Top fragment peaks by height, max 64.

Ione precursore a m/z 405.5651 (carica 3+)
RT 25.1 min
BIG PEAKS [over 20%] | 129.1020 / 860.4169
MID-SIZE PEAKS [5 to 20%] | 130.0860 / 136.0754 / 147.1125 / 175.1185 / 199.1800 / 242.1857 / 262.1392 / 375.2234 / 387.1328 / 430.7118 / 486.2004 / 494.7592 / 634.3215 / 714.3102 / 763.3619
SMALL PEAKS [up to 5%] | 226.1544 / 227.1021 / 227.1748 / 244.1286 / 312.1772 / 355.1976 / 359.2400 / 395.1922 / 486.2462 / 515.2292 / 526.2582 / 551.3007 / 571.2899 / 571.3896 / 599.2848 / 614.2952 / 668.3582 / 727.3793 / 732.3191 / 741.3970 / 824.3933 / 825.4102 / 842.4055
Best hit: LLKPEC[Carbamidomethyl]VLDK
Reliability: very high, 99%
Alternative assignments: none
Modifications: carbamidomethylation on C6; Error: -0.5 ppm; Share of listed intensity explained: 90%; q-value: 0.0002; Protein: Stalled ribosome sensor GCN1 (GCN1, Q92616); Protein positions: 927-936; Measured neutral mass: 1213.673 Da
What each peak is: 129.10 y1-18 | 860.42 y7 | 430.71 y7^2+ | 494.76 y8^2+ | 199.18 a2 | 147.11 y1 | 262.14 y2 | 130.09 y1-17 | 387.13 int. PEC[Carbamidomethyl] | 486.20 int. PEC[Carbamidomethyl]V | 242.19 int. LK | 375.22 y3 | 714.31 int. PEC[Carbamidomethyl]VLD | 634.32 y5 | 763.36 y6 | 486.25 y8-17^2+ | 842.41 y7-18 | 599.28 int. PEC[Carbamidomethyl]VL | 227.10 int. PE | 244.13 y2-18 | 227.17 b2 | 515.23 int. KPEC[Carbamidomethyl] | 226.15 int. KP | 551.30 y9^2+ | 741.40 b6 | 355.20 int. KPE

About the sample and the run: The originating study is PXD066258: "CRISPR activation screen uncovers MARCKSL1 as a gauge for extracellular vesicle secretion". Sample source (organism): Homo sapiens. Proteins were subjected to digestion with trypsin. Method used for fragmentation: HCD.